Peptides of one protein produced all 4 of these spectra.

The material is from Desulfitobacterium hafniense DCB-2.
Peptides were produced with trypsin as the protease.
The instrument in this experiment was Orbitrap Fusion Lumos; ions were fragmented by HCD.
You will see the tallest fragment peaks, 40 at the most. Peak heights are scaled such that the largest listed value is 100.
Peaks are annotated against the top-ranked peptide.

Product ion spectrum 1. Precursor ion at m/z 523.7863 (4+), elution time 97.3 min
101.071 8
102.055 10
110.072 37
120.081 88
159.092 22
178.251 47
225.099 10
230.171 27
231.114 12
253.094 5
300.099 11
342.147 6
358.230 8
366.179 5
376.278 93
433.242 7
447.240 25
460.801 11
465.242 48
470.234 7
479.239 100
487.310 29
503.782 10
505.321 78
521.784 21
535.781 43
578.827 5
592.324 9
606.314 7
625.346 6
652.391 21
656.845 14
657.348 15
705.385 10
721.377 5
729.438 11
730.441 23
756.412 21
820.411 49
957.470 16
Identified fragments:
m/z 479.239: b6++
m/z 376.278: y1
m/z 120.081: immonium F
m/z 505.321: y2
m/z 820.411: b5
m/z 535.781: b7++
m/z 110.072: immonium H
m/z 487.310: y2-H2O
m/z 230.171: cleaved tag
m/z 756.412: b5-CH4SO
m/z 652.391: y3
m/z 957.470: b6
m/z 657.348: b9++ iso1
m/z 656.845: b9++
m/z 705.385: b4
m/z 225.099: int(DH-CO)
m/z 102.055: immonium E
m/z 592.324: b8++
m/z 101.071: immonium Q
m/z 358.230: b1
m/z 606.314: b3
m/z 470.234: b6-H2O++
m/z 366.179: int(DHL)
m/z 253.094: int(DH)
Candidate: [+229.1629]-QM[+15.9949]TVDHLIEQFEK[+229.1629]
Assignment confidence: very high, 99%

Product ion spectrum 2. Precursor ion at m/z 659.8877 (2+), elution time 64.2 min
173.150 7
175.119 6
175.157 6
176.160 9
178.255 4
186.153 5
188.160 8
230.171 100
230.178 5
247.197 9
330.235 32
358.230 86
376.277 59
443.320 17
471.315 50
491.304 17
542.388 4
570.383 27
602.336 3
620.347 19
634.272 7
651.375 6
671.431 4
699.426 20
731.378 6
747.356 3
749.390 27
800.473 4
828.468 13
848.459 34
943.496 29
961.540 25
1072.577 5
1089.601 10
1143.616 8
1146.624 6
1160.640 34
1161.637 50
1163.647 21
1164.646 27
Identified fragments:
m/z 230.171: cleaved tag
m/z 358.230: b1
m/z 376.277: y1
m/z 471.315: b2
m/z 848.459: y5
m/z 330.235: a1
m/z 943.496: b6
m/z 570.383: b3
m/z 749.390: y4
m/z 961.540: y6
m/z 699.426: b4
m/z 620.347: y3
m/z 443.320: a2
m/z 491.304: y2
m/z 828.468: b5
m/z 651.375: prec-NH3++
m/z 731.378: y4-H2O
m/z 800.473: a5
m/z 542.388: a3
m/z 671.431: a4
m/z 602.336: y3-H2O
Candidate: [+229.1629]-QIVEEDK[+229.1629]
Assignment confidence: very high, 99%

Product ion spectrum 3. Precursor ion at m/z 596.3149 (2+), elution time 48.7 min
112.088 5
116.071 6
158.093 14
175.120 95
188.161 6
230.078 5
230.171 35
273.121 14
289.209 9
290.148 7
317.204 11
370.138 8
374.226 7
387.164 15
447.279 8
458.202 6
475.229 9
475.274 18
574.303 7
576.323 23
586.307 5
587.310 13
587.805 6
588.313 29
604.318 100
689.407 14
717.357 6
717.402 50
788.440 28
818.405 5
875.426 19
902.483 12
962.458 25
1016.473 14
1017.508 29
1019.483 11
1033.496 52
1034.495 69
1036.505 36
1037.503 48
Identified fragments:
m/z 604.318: b4
m/z 175.120: y1
m/z 717.402: b5
m/z 230.171: cleaved tag
m/z 1017.508: b8
m/z 588.313: y5
m/z 788.440: b6
m/z 576.323: a4
m/z 875.426: y8
m/z 475.274: b3
m/z 387.164: y3-NH3
m/z 158.093: y1-NH3
m/z 689.407: a5
m/z 273.121: y2-NH3
m/z 587.310: prec-H2O++
m/z 902.483: b7
m/z 317.204: b1
m/z 475.229: y4
m/z 289.209: a1
m/z 447.279: a3
m/z 290.148: y2
m/z 374.226: b2
m/z 587.805: prec-NH3++
m/z 458.202: y4-NH3
m/z 717.357: y6
m/z 230.078: int(ND)
m/z 112.088: immonium R-NH3
m/z 818.405: y7
m/z 586.307: b4-H2O
Candidate: [+229.1629]-SGTELANDR
Assignment confidence: very high, 99%

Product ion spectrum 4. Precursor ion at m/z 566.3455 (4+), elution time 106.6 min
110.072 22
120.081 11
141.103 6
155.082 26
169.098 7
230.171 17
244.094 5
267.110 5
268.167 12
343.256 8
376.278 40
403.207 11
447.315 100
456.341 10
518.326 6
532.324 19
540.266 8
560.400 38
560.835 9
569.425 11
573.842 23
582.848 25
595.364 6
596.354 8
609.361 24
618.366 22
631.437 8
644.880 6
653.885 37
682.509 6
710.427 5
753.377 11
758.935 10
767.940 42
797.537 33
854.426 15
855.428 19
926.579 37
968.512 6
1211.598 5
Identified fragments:
m/z 447.315: y2
m/z 767.940: b12++
m/z 376.278: y1
m/z 560.400: y3
m/z 926.579: b6
m/z 653.885: b10++
m/z 797.537: b5
m/z 582.848: b8++
m/z 609.361: b9-H2O++
m/z 573.842: b8-H2O++
m/z 618.366: b9++
m/z 110.072: immonium H
m/z 532.324: b7++
m/z 230.171: cleaved tag
m/z 569.425: b3
m/z 758.935: b12-H2O++
m/z 456.341: b2
m/z 343.256: b1
m/z 631.437: y4
m/z 169.098: int(PA)
m/z 682.509: b4
m/z 141.103: int(PA-CO)
m/z 644.880: b10-H2O++
m/z 710.427: b11++
m/z 267.110: int(EH)
Candidate: [+229.1629]-ILLLDEHTAALDPAIAK[+229.1629]
Assignment confidence: very high, 99%

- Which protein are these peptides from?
  ABC transporter related (Dhaf_4551, B8FWQ4).

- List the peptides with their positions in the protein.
  ILLLDEHTAALDPAIAK (169-185), QIVEEDK (193-199), QMTVDHLIEQFEK (238-250), SGTELANDR (252-260).

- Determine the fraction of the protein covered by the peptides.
  46 of 264 residues covered (17%).